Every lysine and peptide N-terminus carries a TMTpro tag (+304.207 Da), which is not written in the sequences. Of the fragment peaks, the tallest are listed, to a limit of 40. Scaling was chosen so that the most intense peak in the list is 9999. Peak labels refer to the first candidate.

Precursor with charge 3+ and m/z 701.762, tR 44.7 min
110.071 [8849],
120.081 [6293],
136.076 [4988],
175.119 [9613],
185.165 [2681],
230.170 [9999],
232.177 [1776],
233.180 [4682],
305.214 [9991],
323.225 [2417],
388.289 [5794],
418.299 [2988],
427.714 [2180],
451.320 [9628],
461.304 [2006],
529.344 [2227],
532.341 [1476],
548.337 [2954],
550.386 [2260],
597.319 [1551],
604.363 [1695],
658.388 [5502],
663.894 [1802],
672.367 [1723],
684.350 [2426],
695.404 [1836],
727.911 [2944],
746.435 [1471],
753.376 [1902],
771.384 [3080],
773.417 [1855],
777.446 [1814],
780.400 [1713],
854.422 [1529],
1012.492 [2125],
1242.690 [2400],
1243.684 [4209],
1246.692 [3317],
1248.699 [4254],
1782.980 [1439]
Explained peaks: [(451.320, "y1"), (550.386, "y2"), (727.911, "b8++"), (777.446, "b9++"), (305.214, "tag ion")]
Sequences that fit:
* GTKALMDEVVK [90%]
Mods: only the fixed ones
Elemental formula: C75[13C]21H166N16[15N]6O26S
Theoretical neutral mass: 2102.2591 Da
Matched intensity: 19%
Bonds covered: 3 of 10
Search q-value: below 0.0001
From protein: Phosphoglycerate kinase 1 (PGK1, P00558)
Species: Homo sapiens
Neutral mass: 2102.264 Da
Stretches of unproven order: G1-E8

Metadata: The sample comes from Homo sapiens. The sample: strain: LNCaP; material: nuclear lysate. The peptides come from proteins digested with trypsin. Fragment spectra were generated by HCD and measured on Orbitrap Exploris 480.